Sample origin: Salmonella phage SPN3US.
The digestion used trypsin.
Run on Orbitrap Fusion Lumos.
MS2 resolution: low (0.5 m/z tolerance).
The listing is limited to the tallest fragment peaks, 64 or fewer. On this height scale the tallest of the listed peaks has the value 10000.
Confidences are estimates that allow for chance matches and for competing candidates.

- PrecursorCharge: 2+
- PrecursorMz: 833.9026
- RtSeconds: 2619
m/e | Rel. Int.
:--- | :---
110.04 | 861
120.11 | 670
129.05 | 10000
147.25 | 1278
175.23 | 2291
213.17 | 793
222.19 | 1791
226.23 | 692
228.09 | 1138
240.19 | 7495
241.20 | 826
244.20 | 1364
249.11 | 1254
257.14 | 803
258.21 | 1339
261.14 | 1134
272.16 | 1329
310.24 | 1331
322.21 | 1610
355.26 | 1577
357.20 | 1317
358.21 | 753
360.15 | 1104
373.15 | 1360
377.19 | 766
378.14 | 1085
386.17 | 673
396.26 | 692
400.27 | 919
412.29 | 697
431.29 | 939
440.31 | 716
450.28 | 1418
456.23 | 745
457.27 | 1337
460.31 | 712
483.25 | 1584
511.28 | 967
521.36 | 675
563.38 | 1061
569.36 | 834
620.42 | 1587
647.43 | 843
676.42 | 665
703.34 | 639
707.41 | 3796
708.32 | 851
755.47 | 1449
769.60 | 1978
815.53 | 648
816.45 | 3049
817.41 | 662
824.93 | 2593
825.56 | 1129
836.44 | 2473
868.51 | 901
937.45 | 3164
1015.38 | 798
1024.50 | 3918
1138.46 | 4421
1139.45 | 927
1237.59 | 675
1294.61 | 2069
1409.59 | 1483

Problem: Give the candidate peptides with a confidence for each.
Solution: EKDGVNSTESGLQFR, 99%

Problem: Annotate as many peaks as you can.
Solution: 120.11 [immonium F]; 175.23 [y1]; 240.19 [b2-H2O]; 258.21 [b2]; 322.21 [y2]; 355.26 [b3-H2O]; 373.15 [b3]; 412.29 [b4-H2O]; 450.28 [y3]; 460.31 [y8-H2O^2]; 511.28 [b5-H2O]; 563.38 [y4]; 620.42 [y5]; 707.41 [y6]; 708.32 [y6 M+1]; 769.60 [y14^2]; 824.93 [precursor-H2O^2]; 836.44 [y7]; 937.45 [y8]; 1024.50 [y9]; 1138.46 [y10]; 1139.45 [y10 M+1]; 1237.59 [y11]; 1294.61 [y12]; 1409.59 [y13]

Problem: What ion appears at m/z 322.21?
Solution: m/z 322.21 is assigned as y2, that is, the last 2 residues (FR), charge 1+.

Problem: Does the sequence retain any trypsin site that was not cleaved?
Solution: 1 (after K2).

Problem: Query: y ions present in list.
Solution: y1, y2, y3, y4, y5, y6, y7, y8, y9, y10, y11, y12, y13 and y14.

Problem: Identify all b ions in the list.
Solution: b2 and b3.